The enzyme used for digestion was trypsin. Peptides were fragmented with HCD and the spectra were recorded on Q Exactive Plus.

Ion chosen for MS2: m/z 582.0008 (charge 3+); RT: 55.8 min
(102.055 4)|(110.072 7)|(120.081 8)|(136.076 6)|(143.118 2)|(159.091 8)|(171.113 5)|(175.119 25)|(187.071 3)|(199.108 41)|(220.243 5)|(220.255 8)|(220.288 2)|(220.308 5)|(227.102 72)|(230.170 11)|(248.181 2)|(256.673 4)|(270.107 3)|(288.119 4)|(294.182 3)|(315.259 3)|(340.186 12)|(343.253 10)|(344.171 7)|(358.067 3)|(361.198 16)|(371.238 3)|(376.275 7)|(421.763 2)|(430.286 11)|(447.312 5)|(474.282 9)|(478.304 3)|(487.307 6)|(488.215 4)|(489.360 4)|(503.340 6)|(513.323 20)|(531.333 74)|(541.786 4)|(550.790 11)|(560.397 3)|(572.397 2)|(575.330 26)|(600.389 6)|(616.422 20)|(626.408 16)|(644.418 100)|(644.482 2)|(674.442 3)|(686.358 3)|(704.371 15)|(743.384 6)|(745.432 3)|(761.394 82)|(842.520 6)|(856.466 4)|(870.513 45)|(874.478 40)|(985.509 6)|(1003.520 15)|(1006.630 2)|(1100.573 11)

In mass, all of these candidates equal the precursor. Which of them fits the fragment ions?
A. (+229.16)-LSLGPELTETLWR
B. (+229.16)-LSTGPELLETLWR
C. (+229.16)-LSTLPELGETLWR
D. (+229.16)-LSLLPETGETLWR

C. Matched b and y ions stand at 8 for A, 8 for B, 15 for C and 8 for D.

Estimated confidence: 99%
Peak labels: 175.12 = y1 +R; 361.20 = y2 +W; 474.28 = y3 +L; 575.33 = y4 +T; 704.37 = y5 +E; 761.39 = y6 +G; 874.48 = y7 +L; 1003.52 = y8 +E; 1100.57 = y9 +P; 550.79 = y9 2+; 343.25 = b1 +(+229.16)-L; 430.29 = b2 +S; 531.33 = b3 +T; 644.42 = b4 +L; 870.51 = b6 +PE; 344.17 = y2-NH3; 686.36 = y5-H2O; 743.38 = y6-H2O; 856.47 = y7-H2O; 985.51 = y8-H2O; 541.79 = y9-H2O 2+; 513.32 = b3-H2O; 626.41 = b4-H2O; 315.26 = a1; 503.34 = a3; 616.42 = a4; 842.52 = a6; 143.12 = int(LG-CO); 171.11 = int(LG); 187.07 = int(GE); 199.11 = int(PE-CO); 227.10 = int(PE); 270.11 = int(GET-H2O); 288.12 = int(GET); 340.19 = int(LPE); 102.06 = imm(E); 159.09 = imm(W); 230.17 = cleaved tag